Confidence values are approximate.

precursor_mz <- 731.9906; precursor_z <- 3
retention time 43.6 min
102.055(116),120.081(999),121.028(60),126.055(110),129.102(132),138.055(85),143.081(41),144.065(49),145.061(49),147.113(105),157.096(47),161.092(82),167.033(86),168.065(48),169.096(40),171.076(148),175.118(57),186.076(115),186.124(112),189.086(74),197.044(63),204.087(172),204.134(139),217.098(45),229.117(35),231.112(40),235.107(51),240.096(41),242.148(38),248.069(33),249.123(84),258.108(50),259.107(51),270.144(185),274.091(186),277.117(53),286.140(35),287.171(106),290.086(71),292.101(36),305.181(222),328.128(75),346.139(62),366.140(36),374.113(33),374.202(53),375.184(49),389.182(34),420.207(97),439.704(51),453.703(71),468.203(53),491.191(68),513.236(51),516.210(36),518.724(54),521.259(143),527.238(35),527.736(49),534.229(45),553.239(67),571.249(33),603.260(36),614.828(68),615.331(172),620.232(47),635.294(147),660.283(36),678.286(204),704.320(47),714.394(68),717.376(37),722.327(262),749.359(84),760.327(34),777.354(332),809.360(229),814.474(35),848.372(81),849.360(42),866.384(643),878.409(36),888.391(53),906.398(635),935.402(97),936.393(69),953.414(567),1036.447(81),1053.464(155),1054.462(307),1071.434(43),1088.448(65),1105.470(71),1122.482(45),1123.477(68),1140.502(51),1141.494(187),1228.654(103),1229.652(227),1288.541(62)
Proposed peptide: TK[+57.0215]SC[+57.0215]SGVEFSTSGSSNTDTGK
Conf.: favoured, 70%
Measured neutral mass: 2192.950 Da
Peak labels:
- immonium E, 102.055
- immonium F, 120.081
- y1-18, 129.102
- int(SG), 145.061
- y1, 147.113
- int(GV), 157.096
- int(ST-28), 161.092
- int(ST-18), 171.076
- y2-18, 186.124
- int(ST), 189.086
- y2, 204.134
- int(FS-18), 217.098
- int(VE), 229.117
- int(FS), 235.107
- int(SC[+57.0215]), 248.069
- int(EF-28), 249.123
- b4-17^2, 259.107
- b2-17, 270.144
- int(EF), 277.117
- int(GVE), 286.140
- b2, 287.171
- y3, 305.181
- b3, 374.202
- b7^2, 389.182
- y4, 420.207
- b8^2, 453.703
- y10-18^2, 468.203
- b9-17^2, 518.724
- y5, 521.259
- b9^2, 527.238
- y11^2, 527.736
- b4, 534.229
- y12^2, 571.249
- b5-18, 603.260
- y6, 635.294
- b6-18, 660.283
- b6, 678.286
- y7-18, 704.320
- y7, 722.327
- a7, 749.359
- b7-17, 760.327
- b7, 777.354
- y8, 809.360
- y9-18, 848.372
- y9-17, 849.360
- y9, 866.384
- b8-18, 888.391
- b8, 906.398
- y10-18, 935.402
- y10-17, 936.393
- y10, 953.414
- b9-17, 1036.447
- b9, 1053.464
- y11, 1054.462
- b10-18, 1122.482
- b10-17, 1123.477
- b10, 1140.502
- y12, 1141.494

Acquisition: The origin of the sample is Mus musculus. Experimental condition: genotype: wild type; material: spleen; extract: integral membrane fraction (carbonate-extracted); time: adult. Proteins were digested with trypsin.